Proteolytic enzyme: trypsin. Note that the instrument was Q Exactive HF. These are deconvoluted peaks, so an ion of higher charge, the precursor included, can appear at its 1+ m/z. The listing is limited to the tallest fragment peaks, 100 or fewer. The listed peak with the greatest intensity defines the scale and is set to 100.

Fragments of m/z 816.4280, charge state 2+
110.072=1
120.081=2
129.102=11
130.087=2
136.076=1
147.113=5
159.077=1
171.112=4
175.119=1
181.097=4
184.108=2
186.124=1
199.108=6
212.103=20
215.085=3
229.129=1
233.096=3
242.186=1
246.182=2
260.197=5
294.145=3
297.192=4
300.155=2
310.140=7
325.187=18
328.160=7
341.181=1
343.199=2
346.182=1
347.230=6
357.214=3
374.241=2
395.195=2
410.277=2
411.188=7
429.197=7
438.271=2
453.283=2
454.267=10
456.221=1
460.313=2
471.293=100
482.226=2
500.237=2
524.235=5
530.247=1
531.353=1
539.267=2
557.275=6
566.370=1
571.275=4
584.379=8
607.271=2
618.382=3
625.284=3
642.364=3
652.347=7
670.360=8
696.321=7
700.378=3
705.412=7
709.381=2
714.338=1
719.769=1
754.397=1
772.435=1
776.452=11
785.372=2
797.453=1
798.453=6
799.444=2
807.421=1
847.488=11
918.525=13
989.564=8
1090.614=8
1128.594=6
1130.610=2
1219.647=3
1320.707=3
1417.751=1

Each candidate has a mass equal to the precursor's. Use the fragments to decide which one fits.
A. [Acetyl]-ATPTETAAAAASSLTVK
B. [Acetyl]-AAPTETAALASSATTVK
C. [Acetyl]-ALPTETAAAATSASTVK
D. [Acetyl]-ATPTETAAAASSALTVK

Option D, [Acetyl]-ATPTETAAAASSALTVK. b and y ions that find a matching peak: 16 for A, 3 for B, 3 for C and 18 for D.

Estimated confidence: 99%
Peak annotations:
y1-H2O 129.10
y1-NH3 130.09
y1 147.11
y2 246.18
b3-H2O 294.15
int(TPT) 300.16
y3 347.23
b4-H2O 395.20
int(TPTE) 429.20
y4 460.31
int(PTETA) 500.24
b5-H2O 524.24
y5 531.35
int(PTETAA) 571.28
y6 618.38
b6-H2O 625.28
y14-NH3(2+) 652.35
b7-H2O 696.32
y15-H2O(2+) 700.38
y7 705.41
y15(2+) 709.38
b7 714.34
y8 776.45
b8 785.37
precursor-H2O(2+) 807.42
y9 847.49
y10 918.53
y11 989.56
y12 1090.61
y13 1219.65
y14 1320.71
y15 1417.75